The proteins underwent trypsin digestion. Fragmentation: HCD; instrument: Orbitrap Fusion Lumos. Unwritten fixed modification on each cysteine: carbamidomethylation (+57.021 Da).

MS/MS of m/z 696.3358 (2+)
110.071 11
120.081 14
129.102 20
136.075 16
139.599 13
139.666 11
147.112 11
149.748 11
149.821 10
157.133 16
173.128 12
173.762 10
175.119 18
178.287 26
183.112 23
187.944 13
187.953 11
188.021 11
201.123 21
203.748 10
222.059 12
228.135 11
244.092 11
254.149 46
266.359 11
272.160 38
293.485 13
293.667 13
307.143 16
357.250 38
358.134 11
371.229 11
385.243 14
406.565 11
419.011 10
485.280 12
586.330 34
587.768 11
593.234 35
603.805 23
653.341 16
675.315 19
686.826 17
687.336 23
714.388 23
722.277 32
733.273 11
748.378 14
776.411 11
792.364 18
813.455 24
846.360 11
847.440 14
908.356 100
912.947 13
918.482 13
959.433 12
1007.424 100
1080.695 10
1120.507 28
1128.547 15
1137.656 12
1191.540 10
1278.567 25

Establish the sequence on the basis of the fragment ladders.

Neutral precursor mass: 1390.657 Da, from m/z 696.3358 at charge 2+.

The y-ion series, read from the C-terminus, with a start of 19.018 (water plus a proton):
y1 147.112: +128.094 = K
y2 307.143: +160.031 = C(+57.02)
y? 593.234: +286.091 = an unassigned stretch
y? 722.277: +129.043 = E
y? 908.356: +186.079 = W
y? 1007.424: +99.068 = V
y? 1120.507: +113.083 = L/I
y? 1191.540: +71.033 = A
y? 1278.567: +87.027 = S
End of the y ladder to MH+: 113.10 = L/I

b ladder, starting at 1.007 for a proton, read from the N-terminus:
b2 201.123: +200.116 = a gap (could be L/I + S, or T + V, in either order)
b3 272.160: +71.037 = A
b4 385.243: +113.083 = L/I

Reading, N- to C-terminus: LSALVWE<gap 286.091>CK (unresolved stretches are given as masses). Leu and Ile weigh the same, so both are written L.

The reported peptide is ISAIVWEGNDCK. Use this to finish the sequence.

286.091: GND, 286.091 by calculation
Whole peptide: calculated 1390.655 Da, measured 1390.657.

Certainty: confident
Explained peaks:
- 908.36: y7
- 1007.42: y8
- 254.15: b3-H2O
- 272.16: b3
- 357.25: a4
- 593.23: y5
- 722.28: y6
- 1120.51: y9
- 1278.57: y11
- 183.11: b2-H2O
- 201.12: b2
- 129.10: y1-H2O
- 307.14: y2
- 385.24: b4
- 173.13: a2
- 371.23: internal-SAIV
- 587.77: y10-NH3²⁺
- 147.11: y1
- 1191.54: y10